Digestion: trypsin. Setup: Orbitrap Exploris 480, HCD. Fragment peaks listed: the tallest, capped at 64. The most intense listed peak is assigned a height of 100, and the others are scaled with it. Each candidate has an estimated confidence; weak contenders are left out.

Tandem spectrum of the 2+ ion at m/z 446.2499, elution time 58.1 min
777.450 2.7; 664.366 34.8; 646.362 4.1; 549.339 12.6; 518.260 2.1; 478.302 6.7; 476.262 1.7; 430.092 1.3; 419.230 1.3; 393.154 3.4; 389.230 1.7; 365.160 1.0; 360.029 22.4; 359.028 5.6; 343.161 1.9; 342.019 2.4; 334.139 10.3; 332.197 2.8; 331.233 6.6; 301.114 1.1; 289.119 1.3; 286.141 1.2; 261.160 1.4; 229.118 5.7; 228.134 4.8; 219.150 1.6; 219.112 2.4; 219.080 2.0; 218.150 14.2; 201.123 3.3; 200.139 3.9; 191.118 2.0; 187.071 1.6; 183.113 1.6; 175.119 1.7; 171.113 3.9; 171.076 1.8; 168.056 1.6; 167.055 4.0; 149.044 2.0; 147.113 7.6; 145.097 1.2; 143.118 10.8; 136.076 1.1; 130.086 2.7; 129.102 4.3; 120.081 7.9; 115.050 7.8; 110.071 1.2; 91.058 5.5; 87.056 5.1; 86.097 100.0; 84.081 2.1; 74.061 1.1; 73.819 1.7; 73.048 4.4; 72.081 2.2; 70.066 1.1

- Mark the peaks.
  84.081	immonium K-17
86.097	immonium L/I
87.056	a2
115.050	b2
120.081	immonium F
129.102	y1-18
130.086	y1-17
143.118	internal GL-28
147.113	y1
171.113	internal GL
187.071	internal DA
191.118	internal AF-28
200.139	a3
201.123	y2-17
218.150	y2
219.112	internal AF
228.134	b3
229.118	internal LD
261.160	internal FL
286.141	internal GLD
331.233	y3
332.197	internal AFL
334.139	internal DAF
343.161	b4
389.230	y7^2+
478.302	y4
549.339	y5
664.366	y6
777.450	y7

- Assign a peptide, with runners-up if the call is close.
  1) GGLDAFLAK, probability 99%

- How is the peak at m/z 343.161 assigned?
  The ion b4 gives the peak at m/z 343.161; it corresponds to the first 4 residues (GGLD), charge 1+.

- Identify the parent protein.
  Large ribosomal subunit protein bL28 (rpmB, A1B4S6), residues 63 to 71.

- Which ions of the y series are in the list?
  y1, y2, y3, y4, y5, y6 and y7.

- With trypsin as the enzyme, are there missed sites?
  Zero missed sites.